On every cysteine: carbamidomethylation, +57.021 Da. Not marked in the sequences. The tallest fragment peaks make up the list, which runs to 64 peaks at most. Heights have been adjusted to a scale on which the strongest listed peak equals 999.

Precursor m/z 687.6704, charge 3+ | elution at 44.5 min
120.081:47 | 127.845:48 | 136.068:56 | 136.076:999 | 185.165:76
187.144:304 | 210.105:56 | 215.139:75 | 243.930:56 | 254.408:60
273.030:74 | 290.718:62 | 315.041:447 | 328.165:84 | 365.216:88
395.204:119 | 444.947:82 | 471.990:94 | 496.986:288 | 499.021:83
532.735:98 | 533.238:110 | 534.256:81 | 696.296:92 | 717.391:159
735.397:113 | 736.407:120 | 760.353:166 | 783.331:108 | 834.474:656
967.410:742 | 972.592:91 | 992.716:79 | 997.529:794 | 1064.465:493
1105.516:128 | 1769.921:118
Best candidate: VPPGLPSSVYPPSSGEDYGR, strong, 90%
Modifications: none; Molecular formula: C92H137N23O31; Monoisotopic mass: 2059.9851 Da; Organism: Homo sapiens; Order not shown by the fragments: V1-S8, P12-S13, G15-D17, Y18-R20
Fragment assignments:
* 136.076 = Y immonium
* 365.216 = int(PPGL)
* 395.204 = y3
* 532.735 = y10++
* 533.238 = y10++ isotope
* 534.256 = int(PSSVY)
* 696.296 = y6
* 717.391 = b8-H2O
* 735.397 = b8
* 783.331 = y7
* 834.474 = b9
* 967.410 = y9
* 997.529 = b10
* 1064.465 = y10

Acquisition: Biological source: Homo sapiens. Digested with trypsin. MS2 fragmentation method: HCD.